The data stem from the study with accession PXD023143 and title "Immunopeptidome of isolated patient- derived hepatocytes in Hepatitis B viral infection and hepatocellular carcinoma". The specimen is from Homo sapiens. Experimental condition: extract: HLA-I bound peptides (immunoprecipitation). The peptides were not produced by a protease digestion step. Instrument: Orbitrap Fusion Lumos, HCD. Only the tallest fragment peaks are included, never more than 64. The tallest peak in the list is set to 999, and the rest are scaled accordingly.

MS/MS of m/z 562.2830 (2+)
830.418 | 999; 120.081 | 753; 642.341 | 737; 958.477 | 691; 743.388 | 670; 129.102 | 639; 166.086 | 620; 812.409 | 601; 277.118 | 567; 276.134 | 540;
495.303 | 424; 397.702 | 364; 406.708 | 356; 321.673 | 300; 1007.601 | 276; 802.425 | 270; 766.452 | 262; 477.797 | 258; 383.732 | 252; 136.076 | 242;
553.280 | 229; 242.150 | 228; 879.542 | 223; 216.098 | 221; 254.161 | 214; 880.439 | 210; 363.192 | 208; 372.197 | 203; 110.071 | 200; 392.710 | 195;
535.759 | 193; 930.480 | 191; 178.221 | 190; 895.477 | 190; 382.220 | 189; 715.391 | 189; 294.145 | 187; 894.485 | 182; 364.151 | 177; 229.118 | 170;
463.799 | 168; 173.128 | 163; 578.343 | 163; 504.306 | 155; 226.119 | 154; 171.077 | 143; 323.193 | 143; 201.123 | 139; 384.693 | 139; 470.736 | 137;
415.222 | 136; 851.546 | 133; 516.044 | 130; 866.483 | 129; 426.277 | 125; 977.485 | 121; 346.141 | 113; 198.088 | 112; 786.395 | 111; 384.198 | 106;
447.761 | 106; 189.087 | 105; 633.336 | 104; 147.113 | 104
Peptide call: RPQLM[+15.9949]TSQF (0.99)
Molecular formula: C48H78N14O15S; Error: +2.0 ppm; Intensity explained: 63%; Backbone bonds with an ion: 7 of 8; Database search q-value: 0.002; Protein match: Protein zer-1 homolog (ZER1, Q7Z7L7); Position in protein: 605-613; Species: Homo sapiens; Order taken from the database: R1-P2
Ions assigned:
166.086	y1
294.145	y2
254.161	b2
382.220	b3
495.303	b4
642.341	b5
321.673	b5²⁺
743.388	b6
372.197	b6²⁺
830.418	b7
958.477	b8
276.134	y2-H2O
277.118	y2-NH3
364.151	y3-NH3
578.343	b5-CH4SO
363.192	b6-H2O²⁺
812.409	b7-H2O
406.708	b7-H2O²⁺
894.485	b8-CH4SO
470.736	b8-H2O²⁺
715.391	a6
802.425	a7
930.480	a8
553.280	parent-H2O²⁺
171.077	internal TS-H2O
189.087	internal TS
198.088	internal SQ-H2O
216.098	internal SQ
226.119	internal PQ
242.150	internal QL
120.081	F immonium